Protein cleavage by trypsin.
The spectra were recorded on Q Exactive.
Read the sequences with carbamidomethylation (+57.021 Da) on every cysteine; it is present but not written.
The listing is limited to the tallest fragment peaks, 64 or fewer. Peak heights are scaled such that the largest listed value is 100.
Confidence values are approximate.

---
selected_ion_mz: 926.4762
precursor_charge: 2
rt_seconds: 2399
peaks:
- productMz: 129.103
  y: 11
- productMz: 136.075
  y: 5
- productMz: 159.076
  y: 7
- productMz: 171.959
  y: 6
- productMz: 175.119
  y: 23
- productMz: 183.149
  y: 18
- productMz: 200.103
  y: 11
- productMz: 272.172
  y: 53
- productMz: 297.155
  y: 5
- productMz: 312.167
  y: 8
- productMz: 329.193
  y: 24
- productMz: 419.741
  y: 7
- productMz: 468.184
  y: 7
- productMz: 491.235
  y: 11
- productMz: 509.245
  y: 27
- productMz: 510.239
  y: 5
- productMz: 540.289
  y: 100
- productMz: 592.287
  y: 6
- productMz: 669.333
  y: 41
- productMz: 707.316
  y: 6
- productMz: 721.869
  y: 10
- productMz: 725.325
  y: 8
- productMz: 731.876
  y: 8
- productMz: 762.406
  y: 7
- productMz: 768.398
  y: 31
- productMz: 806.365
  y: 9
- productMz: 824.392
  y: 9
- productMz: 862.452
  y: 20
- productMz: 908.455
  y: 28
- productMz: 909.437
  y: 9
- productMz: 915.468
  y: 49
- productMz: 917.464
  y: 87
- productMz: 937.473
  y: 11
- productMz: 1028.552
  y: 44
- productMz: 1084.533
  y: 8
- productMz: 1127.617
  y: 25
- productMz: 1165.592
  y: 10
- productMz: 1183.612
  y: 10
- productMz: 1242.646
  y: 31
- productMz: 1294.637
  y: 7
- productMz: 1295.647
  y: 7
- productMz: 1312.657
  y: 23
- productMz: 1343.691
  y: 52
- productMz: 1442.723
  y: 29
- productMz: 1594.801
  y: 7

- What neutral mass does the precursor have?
  Applying (m/z − 1.00728) × 2 yields 1850.938 Da.

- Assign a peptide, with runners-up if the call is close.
  - EKGGHTDVLFVEPNPGR (90%)

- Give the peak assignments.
  y5: 540.289
prec-H2O^2: 917.464
y12: 1343.691
y8: 915.468
y9: 1028.552
y6: 669.333
y7: 768.398
y11: 1242.646
b5: 509.245
y10: 1127.617
y3: 329.193
y1: 175.119
b12: 1312.657
b9: 937.473
b5-H2O: 491.235
b11: 1183.612
b11-H2O: 1165.592
b8: 824.392
y3-NH3: 312.167
b7: 725.325
y13-H2O^2: 731.876
b10: 1084.533
y15: 1594.801
b12-H2O isotope: 1295.647
b12-H2O: 1294.637
b7-H2O: 707.316
b6-H2O: 592.287
b3-H2O: 297.155

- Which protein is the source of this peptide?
  Xaa-Pro aminopeptidase (pepP, Q1DAR8), residues 132 to 148.

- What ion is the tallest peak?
  The peak at m/z 540.289 comes from y5, that is, the last 5 residues (PNPGR), charge 1+.